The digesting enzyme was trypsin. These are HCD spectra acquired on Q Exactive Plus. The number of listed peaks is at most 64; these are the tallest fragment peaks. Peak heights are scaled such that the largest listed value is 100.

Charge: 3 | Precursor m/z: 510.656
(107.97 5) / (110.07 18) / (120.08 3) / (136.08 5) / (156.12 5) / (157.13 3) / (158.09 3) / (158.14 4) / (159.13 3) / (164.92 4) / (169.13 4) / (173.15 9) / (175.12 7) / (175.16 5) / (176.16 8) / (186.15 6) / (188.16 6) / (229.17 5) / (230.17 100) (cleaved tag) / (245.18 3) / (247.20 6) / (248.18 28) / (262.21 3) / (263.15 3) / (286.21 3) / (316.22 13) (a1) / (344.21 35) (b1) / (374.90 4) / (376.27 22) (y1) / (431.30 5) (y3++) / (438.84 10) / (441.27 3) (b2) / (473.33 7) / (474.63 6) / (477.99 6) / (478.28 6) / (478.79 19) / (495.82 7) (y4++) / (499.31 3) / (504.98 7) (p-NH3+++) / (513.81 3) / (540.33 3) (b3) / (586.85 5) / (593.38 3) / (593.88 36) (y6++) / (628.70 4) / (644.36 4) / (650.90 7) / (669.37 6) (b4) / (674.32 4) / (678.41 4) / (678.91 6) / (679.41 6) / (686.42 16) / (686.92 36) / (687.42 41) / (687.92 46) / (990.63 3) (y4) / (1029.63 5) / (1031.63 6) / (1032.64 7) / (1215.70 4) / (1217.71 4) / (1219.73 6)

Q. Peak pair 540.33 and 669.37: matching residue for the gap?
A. Spacing 129.04 -> glutamate (E), residue mass 129.04.

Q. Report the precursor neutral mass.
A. Multiplying (m/z − 1.00728) by 3 gives a neutral mass of 1528.946 Da.

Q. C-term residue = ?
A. Lysine, i.e. K.

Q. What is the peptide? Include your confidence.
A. [TMT6plex]-NPVEQK[TMT6plex]K[TMT6plex]
Estimated probability: 0.99
Other contenders: none